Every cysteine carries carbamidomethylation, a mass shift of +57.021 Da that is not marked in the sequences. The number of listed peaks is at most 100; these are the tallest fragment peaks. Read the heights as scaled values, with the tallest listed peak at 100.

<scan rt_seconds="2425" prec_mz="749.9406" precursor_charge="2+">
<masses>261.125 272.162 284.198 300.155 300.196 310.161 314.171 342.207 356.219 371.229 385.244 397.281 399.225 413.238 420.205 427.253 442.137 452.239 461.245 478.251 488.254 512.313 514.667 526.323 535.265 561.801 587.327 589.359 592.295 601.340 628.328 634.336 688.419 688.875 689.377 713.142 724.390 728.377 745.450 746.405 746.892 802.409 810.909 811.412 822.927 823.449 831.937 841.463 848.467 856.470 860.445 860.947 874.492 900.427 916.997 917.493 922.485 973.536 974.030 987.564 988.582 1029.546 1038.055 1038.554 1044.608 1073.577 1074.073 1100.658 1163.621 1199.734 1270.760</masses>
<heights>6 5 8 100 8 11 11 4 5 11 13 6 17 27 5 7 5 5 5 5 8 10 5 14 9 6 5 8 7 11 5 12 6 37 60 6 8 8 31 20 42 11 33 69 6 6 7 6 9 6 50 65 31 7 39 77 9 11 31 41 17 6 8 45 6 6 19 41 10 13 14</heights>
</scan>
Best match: VEAVLLEGVSELLK
Chance of being right: 0.99
Mods: none
Chemical formula: C68H119N15O22
Backbone bonds with an ion: 8 of 13
Protein: Non-ribosomal peptide synthase/polyketide synthase Ta1 (MXAN_3935, Q1D5F8)
Organism: Myxococcus xanthus
Neutral mass: 1497.867 Da
Peak identities:
  300.155 b3
  987.564 y9
  1100.658 y10
  874.492 y8
  745.450 y7
  413.238 int EAVL
  399.225 b4
  1270.760 y12
  1199.734 y11
  371.229 a4
  512.313 b5
  589.359 y5
  284.198 int AVL
  688.419 y6
  856.470 y8-H2O
  397.281 int AVLL
  272.162 a3
  356.219 int LLE

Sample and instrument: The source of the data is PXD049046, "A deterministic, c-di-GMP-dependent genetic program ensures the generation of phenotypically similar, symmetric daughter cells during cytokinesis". organism=Myxococcus xanthus. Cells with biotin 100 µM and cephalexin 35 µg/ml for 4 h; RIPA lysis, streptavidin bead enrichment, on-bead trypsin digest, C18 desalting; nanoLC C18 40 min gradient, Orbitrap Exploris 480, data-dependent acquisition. The sample: material: cells; treatment: biotin 100 µM and cephalexin 35 µg/ml; time: 4 h; medium: 1% CTT liquid medium; extract: streptavidin enrichment of biotinylated proteins, on-bead tryptic digest. Protein cleavage by trypsin. Tandem mass spectra were obtained on Orbitrap Exploris 480 by means of HCD fragmentation.